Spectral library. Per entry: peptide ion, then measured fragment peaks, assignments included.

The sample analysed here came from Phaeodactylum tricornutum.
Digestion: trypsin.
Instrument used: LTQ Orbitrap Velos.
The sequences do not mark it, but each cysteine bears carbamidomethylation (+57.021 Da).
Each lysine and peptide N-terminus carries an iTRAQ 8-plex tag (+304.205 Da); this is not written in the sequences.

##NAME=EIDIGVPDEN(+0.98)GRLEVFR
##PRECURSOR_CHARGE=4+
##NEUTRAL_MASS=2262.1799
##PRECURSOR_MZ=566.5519
Ion m/z    abundance  Annotation
================================
129.102    2          int GV-28
136.076    2
157.097    1          int GV
161.111    1
175.119    4          y1
213.086    2          int PD
219.195    2
229.118    2          int ID
286.138    2          int DIG
305.208    2
331.684    2
388.226    3
404.272    2
416.737    3
421.257    1          y3
434.252    13         b1
438.756    16         y7^2
444.890    23         y11^3
451.313    6
496.271    6          y8^2
547.338    6          b2
548.364    2
560.792    19         y9^2
580.354    2
584.878    2
618.304    11         y10^2
658.319    6          y11-17^2
661.353    3
662.363    39         b3
666.830    100        y11^2
716.362    4          y12^2
744.876    27         y13^2
745.376    29         y13^2 13C
775.446    5          b4
776.426    1
801.420    4          y14^2
831.468    2
832.468    36         b5
859.426    3
931.533    5          b6
Est. probability: 98%

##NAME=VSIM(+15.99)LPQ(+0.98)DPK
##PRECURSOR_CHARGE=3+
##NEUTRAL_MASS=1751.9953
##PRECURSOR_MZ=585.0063
Ion m/z    abundance  Annotation
================================
136.076    4
145.108    4
175.119    4
199.107    11         int PQ(+0.98)-28
201.184    6
203.184    4
219.194    14
221.194    5
223.201    4
227.103    11         int PQ(+0.98)
233.132    5
274.688    19         y2^2
293.695    8
295.144    16
302.700    6
305.210    10         intact tag
342.129    28         int PQ(+0.98)D
348.159    4          int SIM(+15.99)
376.218    15
404.278    25         b1
436.245    4          y5-18^2
445.250    20         y5^2
451.315    22         y1
473.300    10         b2-18
491.310    23         b2
547.370    5
548.368    100        y2
568.564    11
568.815    11
576.399    5          a3
604.394    45         b3
663.396    13         y3
687.431    15         b4-64
751.430    57         b4
774.428    4          y4-18
792.438    7          y4
800.517    5          b5-64
836.525    5
864.513    19         b5
889.491    29         y5
Est. probability: 99%

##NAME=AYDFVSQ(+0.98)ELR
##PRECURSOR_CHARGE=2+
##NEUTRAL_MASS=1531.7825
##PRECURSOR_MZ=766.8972
Ion m/z    abundance  Annotation
================================
102.055    14         immonium E
136.076    37         immonium Y
141.095    12
143.101    17
145.108    18
147.109    14
149.116    14
157.097    15
158.092    25         y1-17
159.104    13
161.110    17
175.119    100        y1
201.184    63
203.184    29
205.190    23
217.082    17         int SQ(+0.98)
219.194    33
221.194    14
223.201    14
271.177    27         y2-17
288.203    69         y2
304.225    18
305.209    27
346.124    21         int SQ(+0.98)E
350.134    31
376.246    66         b1
417.246    26         y3
426.166    14         int YDF
451.315    19
548.369    16
580.336    12
633.322    23         y5
654.337    59         b3
732.386    16         y6
801.400    23         b4
879.455    92         y7
994.485    25         y8
1157.547   41         y9
1228.581   100        b8-17
1314.594   12
Est. probability: 98%